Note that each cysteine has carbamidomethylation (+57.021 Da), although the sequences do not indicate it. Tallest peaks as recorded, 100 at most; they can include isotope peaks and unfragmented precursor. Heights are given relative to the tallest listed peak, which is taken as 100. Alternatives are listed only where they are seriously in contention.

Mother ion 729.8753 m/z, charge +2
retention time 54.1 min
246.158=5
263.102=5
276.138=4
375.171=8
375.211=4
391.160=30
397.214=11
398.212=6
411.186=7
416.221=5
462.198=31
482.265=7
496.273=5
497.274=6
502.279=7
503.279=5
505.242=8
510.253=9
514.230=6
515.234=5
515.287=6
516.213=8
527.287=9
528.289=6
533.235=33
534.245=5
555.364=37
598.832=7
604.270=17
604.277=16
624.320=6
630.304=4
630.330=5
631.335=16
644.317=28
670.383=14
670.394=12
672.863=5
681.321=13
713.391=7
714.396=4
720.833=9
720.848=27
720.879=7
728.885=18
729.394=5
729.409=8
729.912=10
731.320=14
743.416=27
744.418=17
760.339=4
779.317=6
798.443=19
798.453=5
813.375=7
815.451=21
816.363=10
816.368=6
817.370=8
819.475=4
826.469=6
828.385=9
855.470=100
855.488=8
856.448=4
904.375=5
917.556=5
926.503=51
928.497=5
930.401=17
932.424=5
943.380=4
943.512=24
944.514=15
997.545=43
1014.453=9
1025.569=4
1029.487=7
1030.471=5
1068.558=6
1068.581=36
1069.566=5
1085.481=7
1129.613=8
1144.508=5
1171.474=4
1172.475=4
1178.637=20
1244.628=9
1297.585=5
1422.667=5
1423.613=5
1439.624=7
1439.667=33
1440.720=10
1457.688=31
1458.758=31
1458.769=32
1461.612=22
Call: DFQAAAGQDPVLAR (near certain, 99%)
Modified residues: none
Chemical formula: C63H99N19O21
Monoisotopic mass: 1457.7263 Da
Precursor error: +6.7 ppm
Backbone bonds with an ion: 9 of 13
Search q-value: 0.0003
Order not fixed by the main ion series: D1-F2, P10-L12, A13-R14
Fragment annotation:
- y8, 855.470
- y9, 926.503
- y10, 997.545
- y5, 555.364
- y11, 1068.581
- b5, 533.235
- b4, 462.198
- b3, 391.160
- y12-H2O, 1178.637
- y7, 798.443
- b6, 604.270
- y6, 670.383
- a5, 505.242
- b5-NH3, 516.213
- parent-H2O^2, 720.879
- y12^2, 598.832
- b9, 904.375
- b2, 263.102
- y2, 246.158
Probable co-eluting peptide: QLADVNGDPWEGR (2+), giving y5 644.317, b8 813.375, y7 816.363, y8 930.401, y10 1144.508

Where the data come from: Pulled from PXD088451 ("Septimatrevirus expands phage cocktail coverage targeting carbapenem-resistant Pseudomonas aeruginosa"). Enzyme: trypsin. These spectra were measured on timsTOF HT.